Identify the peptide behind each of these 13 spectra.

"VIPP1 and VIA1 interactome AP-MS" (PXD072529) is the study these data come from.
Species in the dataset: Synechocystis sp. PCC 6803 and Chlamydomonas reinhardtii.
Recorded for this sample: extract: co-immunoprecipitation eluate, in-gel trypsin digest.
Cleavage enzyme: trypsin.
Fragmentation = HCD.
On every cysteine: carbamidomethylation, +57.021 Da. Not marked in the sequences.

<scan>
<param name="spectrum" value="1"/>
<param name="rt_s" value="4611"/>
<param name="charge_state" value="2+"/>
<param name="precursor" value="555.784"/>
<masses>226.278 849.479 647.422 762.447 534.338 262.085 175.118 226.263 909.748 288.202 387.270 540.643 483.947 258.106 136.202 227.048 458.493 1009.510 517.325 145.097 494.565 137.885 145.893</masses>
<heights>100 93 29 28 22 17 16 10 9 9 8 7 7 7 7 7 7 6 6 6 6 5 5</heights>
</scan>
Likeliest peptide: TCSDLFVLR
Match confidence: 99%
Labelled peaks: y1 175.118; b2 262.085; y2 288.202; y3 387.270; y4 534.338; y5 647.422; y6 762.447; y7 849.479; y8 1009.510

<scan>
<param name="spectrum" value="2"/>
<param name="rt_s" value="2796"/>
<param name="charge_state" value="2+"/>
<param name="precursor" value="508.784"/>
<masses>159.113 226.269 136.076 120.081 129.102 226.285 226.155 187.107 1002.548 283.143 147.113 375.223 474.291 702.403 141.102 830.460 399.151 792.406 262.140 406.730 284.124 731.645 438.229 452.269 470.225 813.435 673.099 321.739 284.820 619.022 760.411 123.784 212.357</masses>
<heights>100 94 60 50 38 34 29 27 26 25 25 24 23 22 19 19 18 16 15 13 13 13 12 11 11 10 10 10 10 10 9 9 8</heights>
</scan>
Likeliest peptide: SVQEVVLDK
Match confidence: 99%
Labelled peaks: y1-H2O 129.102; y1 147.113; a2 159.113; b2 187.107; y2 262.140; y3 375.223; y7-H2O++ 406.730; y4 474.291; y6 702.403; y7-NH3 813.435; y7 830.460

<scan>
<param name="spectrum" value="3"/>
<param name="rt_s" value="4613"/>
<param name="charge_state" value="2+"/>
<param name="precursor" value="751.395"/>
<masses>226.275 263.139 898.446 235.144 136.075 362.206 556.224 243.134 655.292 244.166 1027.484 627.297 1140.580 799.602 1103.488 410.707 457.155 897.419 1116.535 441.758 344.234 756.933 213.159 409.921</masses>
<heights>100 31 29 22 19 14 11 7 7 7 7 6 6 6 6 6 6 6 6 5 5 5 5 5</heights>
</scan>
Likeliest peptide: VYVLEPEDDVVPK
Match confidence: 90%
Labelled peaks: imm Y 136.075; internal VL 213.159; a2 235.144; internal LE 243.134; y2 244.166; b2 263.139; b3 362.206; internal PEDD 457.155; internal PEDDV 556.224; internal PEDDVV 655.292; y8 898.446; y9 1027.484; y10 1140.580

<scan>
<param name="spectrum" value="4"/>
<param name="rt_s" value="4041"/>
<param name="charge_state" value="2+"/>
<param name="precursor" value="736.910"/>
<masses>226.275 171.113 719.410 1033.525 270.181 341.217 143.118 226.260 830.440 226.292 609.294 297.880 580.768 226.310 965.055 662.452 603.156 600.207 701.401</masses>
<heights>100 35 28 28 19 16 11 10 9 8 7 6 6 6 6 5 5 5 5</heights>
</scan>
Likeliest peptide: AVVAVGEQPATFGVK
Match confidence: 90%
Labelled peaks: a2 143.118; b2 171.113; b3 270.181; b4 341.217; y14++ 701.401; y7 719.410; y8-NH3 830.440; y10 1033.525

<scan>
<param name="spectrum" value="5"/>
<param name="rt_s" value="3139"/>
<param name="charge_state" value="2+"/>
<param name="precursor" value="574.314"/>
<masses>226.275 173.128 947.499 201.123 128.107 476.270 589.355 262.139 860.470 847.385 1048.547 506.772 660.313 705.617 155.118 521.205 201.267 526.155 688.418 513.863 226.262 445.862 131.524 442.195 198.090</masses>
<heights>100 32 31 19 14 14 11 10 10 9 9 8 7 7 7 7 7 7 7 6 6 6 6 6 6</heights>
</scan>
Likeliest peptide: VTSGDVITIDK
Match confidence: 99%
Labelled peaks: a2 173.128; b2 201.123; y2 262.139; b5-H2O 442.195; y4 476.270; y5 589.355; y6 688.418; y8 860.470; y9 947.499; y10 1048.547

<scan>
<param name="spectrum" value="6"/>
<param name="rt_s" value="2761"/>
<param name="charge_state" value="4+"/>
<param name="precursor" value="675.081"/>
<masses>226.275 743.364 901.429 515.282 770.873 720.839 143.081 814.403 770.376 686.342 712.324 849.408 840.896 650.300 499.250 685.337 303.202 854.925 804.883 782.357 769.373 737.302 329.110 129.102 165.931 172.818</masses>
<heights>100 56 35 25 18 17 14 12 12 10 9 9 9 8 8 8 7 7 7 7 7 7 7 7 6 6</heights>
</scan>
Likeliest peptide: AASSQVHSDKDLSNVASVSAGGNPDVGK
Match confidence: 90%
Labelled peaks: y1-H2O 129.102; b2 143.081; y3 303.202; y5 515.282; y7 686.342; b14-NH3++ 712.324; b14++ 720.839; y8 743.364; b15++ 770.376; b15++ isotope 770.873; y9 814.403; b17-NH3++ 840.896; b17++ 849.408; y10 901.429

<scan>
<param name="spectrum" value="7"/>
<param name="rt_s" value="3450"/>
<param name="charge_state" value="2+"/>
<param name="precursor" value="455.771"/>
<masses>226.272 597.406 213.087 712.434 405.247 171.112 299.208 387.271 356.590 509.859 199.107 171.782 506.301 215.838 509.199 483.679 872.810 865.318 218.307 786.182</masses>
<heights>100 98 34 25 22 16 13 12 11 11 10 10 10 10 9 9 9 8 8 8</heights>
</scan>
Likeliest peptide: TPDPLLVR
Match confidence: 99%
Labelled peaks: a2 171.112; b2 199.107; internal PD 213.087; y5++ 299.208; y3 387.271; y7++ 405.247; y5 597.406; y6 712.434

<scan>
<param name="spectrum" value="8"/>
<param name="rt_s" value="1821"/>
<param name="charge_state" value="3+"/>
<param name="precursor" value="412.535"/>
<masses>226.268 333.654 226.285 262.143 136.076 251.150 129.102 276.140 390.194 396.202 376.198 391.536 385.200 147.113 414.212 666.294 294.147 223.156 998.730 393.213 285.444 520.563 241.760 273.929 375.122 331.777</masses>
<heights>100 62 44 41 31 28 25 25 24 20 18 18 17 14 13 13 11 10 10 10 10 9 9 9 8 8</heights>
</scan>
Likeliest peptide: HLYHDLYM[Oxidation]K
Match confidence: 99%
Labelled peaks: y1-H2O 129.102; imm Y 136.076; y1 147.113; a2 223.156; b2 251.150; b4++ 276.140; y2 294.147; b5++ 333.654; b6++ 390.194; y3-CH4SO 393.213; b3-H2O 396.202; b3 414.212; b5 666.294

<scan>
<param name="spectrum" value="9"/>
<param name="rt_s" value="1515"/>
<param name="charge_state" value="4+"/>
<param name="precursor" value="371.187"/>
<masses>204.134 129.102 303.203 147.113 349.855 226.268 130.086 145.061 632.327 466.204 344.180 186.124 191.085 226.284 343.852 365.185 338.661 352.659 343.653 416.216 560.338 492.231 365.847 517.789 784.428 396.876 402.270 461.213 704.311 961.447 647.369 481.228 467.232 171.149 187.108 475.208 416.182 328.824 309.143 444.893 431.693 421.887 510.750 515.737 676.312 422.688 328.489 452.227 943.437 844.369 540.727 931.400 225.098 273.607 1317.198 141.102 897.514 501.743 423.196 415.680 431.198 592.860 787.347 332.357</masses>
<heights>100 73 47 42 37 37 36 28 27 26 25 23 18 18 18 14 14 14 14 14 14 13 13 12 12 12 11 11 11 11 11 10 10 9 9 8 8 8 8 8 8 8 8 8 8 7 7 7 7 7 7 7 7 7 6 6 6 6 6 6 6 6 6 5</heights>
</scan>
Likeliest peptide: MSGGDHLHSGTVVGK
Match confidence: 90%
Labelled peaks: y1-H2O 129.102; y1-NH3 130.086; y1 147.113; y2-H2O 186.124; y2-NH3 187.108; a2 191.085; y2 204.134; y3 303.203; y4 402.270; y13+++ 421.887; internal GDHL 423.196; y10++ 517.789; b11++ 540.727; y6 560.338; y13++ 632.327; y7 647.369; y8 784.428; y9 897.514

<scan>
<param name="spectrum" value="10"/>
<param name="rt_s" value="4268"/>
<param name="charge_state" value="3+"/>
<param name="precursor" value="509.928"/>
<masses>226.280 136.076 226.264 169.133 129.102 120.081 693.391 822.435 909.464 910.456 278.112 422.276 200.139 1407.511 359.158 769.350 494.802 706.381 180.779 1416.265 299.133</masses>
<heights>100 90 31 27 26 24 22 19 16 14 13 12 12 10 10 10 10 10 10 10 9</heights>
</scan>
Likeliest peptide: YNIDLSEGVDFKK
Match confidence: 90%
Labelled peaks: imm F 120.081; y1-H2O 129.102; imm Y 136.076; b2 278.112; y3 422.276; y6 693.391; y7 822.435; y8 909.464

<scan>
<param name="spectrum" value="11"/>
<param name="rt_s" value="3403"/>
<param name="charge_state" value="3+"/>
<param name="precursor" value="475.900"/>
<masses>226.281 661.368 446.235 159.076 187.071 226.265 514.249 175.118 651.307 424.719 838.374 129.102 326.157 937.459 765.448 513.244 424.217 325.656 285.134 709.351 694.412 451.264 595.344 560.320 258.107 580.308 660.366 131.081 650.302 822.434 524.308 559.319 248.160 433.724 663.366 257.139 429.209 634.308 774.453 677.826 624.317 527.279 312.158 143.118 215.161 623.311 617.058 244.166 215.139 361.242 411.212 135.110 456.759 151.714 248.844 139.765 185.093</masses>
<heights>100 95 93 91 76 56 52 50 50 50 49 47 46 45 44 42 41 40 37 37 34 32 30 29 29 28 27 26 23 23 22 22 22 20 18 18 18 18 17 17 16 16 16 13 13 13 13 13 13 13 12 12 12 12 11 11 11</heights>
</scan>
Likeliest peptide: ASSDKDLEEYIR
Match confidence: 99%
Labelled peaks: a2 131.081; b2 159.076; y1 175.118; y3 451.264; y4 580.308; y10++ 634.308; y11++ 677.826; y5 709.351; y6 822.434; y7 937.459

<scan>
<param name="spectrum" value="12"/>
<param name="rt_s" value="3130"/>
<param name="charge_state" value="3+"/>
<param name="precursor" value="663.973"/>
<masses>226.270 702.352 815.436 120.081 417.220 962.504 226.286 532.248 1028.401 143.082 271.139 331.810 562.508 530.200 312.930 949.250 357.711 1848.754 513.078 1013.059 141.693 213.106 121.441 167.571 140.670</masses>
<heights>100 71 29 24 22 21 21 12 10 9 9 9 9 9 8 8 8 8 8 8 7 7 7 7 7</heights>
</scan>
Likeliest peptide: AAQM[Oxidation]EEHSQFLGLDQNR
Match confidence: 90%
Labelled peaks: imm F 120.081; b2 143.082; b3 271.139; y3 417.220; y4 532.248; y6 702.352; y7 815.436; y8 962.504; b9 1028.401

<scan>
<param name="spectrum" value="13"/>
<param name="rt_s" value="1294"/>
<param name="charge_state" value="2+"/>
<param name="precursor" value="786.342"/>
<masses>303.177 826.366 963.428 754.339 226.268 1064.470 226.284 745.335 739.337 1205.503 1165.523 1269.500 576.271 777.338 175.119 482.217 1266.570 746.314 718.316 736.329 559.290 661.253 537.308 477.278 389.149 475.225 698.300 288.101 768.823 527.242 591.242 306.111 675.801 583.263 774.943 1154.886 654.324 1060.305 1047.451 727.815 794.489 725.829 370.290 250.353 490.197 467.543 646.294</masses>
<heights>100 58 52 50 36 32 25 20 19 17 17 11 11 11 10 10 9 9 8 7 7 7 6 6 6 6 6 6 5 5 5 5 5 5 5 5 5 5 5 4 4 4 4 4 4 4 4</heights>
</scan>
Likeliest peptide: GTM[Oxidation]TTTHSYTGDQR
Match confidence: 99%
Labelled peaks: y1 175.119; b3-H2O 288.101; y2 303.177; b3 306.111; b4-H2O 389.149; y4 475.225; y8++ 482.217; b5-H2O 490.197; y5 576.271; y10++ 583.263; b6-H2O 591.242; y12-H2O++ 698.300; a7 718.316; y6 739.337; b7 746.314; p-CH4SO++ 754.339; p-H2O++ 777.338; y7 826.366; y8 963.428; y9-NH3 1047.451; y9 1064.470; y10 1165.523; b12-CH4SO 1205.503; y11 1266.570; b12 1269.500